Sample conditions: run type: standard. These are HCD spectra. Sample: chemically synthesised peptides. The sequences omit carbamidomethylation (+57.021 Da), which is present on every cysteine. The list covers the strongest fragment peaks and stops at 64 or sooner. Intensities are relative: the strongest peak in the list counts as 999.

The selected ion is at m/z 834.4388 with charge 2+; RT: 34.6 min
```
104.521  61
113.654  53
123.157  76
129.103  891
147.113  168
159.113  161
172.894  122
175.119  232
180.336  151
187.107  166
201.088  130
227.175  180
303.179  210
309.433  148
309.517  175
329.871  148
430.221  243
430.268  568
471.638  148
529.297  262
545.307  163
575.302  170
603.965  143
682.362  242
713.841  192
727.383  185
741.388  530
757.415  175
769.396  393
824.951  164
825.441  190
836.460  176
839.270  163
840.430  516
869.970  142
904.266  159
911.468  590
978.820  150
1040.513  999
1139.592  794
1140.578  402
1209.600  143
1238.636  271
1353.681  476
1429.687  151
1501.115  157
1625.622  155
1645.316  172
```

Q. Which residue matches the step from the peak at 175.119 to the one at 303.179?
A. Gap 128.060: glutamine (Q), residue mass 128.059.

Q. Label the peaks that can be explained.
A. a2 = 159.113 | y1 = 175.119 | b2 = 187.107 | internal-EA = 201.088 | y2 = 303.179 | b5 = 529.297 | y4 = 545.307 | y5 = 682.362 | y13(2+) = 741.388 | b7 = 757.415 | y6 = 769.396 | prec-18(2+) = 825.441 | y7 = 840.430 | y8 = 911.468 | y9 = 1040.513 | y10 = 1139.592 | y11 = 1238.636 | y12 = 1353.681

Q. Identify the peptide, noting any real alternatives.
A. SVKDVVEAASHIEQR - firm, 99%

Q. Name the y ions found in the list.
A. y1, y2, y4, y5, y6, y7, y8, y9, y10, y11, y12 and y13.

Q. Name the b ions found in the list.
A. b2, b5 and b7.

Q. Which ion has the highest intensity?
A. The annotation at m/z 1040.513 is y9, which stands for the last 9 residues (EAASHIEQR), charge 1+.

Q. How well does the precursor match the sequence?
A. The deviation from the calculated m/z of 834.4392 is -0.5 ppm.